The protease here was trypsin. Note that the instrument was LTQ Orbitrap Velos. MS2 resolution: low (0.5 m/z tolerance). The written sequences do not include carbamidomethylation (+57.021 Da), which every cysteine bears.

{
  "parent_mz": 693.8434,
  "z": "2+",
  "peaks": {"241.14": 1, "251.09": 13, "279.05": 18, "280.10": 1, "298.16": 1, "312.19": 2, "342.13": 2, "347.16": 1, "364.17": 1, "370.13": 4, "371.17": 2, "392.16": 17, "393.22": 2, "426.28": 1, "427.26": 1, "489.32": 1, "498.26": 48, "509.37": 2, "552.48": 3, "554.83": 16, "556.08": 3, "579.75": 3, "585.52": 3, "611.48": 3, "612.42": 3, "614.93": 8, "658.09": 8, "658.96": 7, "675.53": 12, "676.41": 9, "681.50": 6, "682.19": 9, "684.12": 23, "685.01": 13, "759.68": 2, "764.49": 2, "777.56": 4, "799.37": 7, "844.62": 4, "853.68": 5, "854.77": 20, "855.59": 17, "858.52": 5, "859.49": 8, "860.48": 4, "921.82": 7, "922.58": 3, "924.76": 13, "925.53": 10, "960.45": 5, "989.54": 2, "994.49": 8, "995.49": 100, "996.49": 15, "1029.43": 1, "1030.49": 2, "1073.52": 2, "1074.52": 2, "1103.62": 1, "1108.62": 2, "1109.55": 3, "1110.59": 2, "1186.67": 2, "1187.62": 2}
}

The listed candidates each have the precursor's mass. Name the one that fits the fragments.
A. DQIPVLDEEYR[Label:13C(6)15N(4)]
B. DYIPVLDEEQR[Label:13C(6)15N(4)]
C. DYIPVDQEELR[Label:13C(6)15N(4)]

C: DYIPVDQEELR[Label:13C(6)15N(4)].

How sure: 0.99
Peaks accounted for:
251.09  a2
279.05  b2
298.16  y2
364.17  a3
392.16  b3
393.22  b3 iso1
427.26  y3
498.26  y8 2+
554.83  y9 2+
799.37  y6
960.45  b8
995.49  y8
996.49  y8 iso1
1108.62  y9